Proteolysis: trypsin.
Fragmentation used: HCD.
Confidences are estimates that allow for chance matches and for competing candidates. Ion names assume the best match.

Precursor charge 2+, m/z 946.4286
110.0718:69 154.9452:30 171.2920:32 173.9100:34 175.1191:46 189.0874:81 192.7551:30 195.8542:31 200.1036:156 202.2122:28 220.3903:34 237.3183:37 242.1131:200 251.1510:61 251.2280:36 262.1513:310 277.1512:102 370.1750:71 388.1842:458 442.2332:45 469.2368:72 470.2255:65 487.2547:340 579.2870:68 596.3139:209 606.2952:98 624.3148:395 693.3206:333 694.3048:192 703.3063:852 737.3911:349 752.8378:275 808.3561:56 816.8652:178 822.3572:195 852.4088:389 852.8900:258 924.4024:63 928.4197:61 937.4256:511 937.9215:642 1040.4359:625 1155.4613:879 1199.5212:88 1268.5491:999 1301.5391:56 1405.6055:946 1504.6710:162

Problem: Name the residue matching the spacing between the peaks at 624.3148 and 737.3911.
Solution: Gap: 113.0763 | Match: leucine or isoleucine (L/I) | Residue mass: 113.0841

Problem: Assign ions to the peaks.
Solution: y1 +R = 175.1191; y2 +S = 262.1513; y5 +NTE = 606.2952; y6 +S = 693.3206; y7 +E = 822.3572; y9 +SM = 1040.4359; y10 +D = 1155.4613; y11 +L = 1268.5491; y12 +H = 1405.6055; y12++ = 703.3063; y13 +V = 1504.6710; y13++ = 752.8378; y14++ +Q = 816.8652; b2 +ST = 189.0874; b4 +AQ = 388.1842; b5 +V = 487.2547; b6 +H = 624.3148; b7 +L = 737.3911; b8 +D = 852.4088; b9++ +S = 470.2255; b11 +ME = 1199.5212; y12-H2O++ = 694.3048; y14-NH3++ = 808.3561; b3-H2O = 242.1131; b4-H2O = 370.1750; b5-H2O = 469.2368; a6 = 596.3139; precursor-H2O++ = 937.4256; precursor-NH3++ = 937.9215; internal AQ = 200.1036; internal HL = 251.1510; imm H = 110.0718

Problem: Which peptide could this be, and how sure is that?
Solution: STAQVHLDSMESNTESR
Match probability: 0.99